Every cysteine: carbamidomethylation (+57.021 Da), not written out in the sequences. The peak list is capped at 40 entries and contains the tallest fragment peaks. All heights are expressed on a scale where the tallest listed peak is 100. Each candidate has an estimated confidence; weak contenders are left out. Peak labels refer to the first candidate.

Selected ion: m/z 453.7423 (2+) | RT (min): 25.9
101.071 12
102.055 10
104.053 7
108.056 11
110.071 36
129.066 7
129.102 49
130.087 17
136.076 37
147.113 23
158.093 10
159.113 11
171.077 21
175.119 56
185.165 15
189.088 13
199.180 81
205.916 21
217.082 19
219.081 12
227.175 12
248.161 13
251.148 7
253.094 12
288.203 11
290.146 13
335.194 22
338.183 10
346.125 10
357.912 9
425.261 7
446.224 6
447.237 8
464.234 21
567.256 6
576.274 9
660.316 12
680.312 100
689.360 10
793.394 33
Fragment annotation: 102.055 (immonium E), 129.102 (y1-H2O), 130.087 (y1-NH3), 147.113 (y1), 171.077 (int ST-H2O), 189.088 (int ST), 199.180 (a2), 217.082 (int SE), 227.175 (b2), 248.161 (y2), 335.194 (y3), 346.125 (int SEE), 446.224 (y4-H2O), 464.234 (y4), 680.312 (y6), 793.394 (y7)
Shortlist:
1. IISEESTK (99%)
Mods: none | Monoisotopic mass: 905.4706 Da | Intensity explained: 56% | Cleavages seen: 6 of 7 | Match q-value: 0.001 | Observed mass: 905.470 Da | Order taken from the database: S3-E4

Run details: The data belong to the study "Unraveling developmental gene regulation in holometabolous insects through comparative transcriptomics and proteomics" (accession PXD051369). The sample comes from Bombyx mori. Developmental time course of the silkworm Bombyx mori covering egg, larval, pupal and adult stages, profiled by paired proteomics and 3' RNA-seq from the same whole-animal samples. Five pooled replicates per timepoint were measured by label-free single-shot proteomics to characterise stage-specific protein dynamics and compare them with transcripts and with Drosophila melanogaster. The sample: material: whole animal; time: egg, freshly laid (white); stage: egg. Digestion of the proteins employed trypsin. Acquired on Orbitrap Exploris 480 with HCD.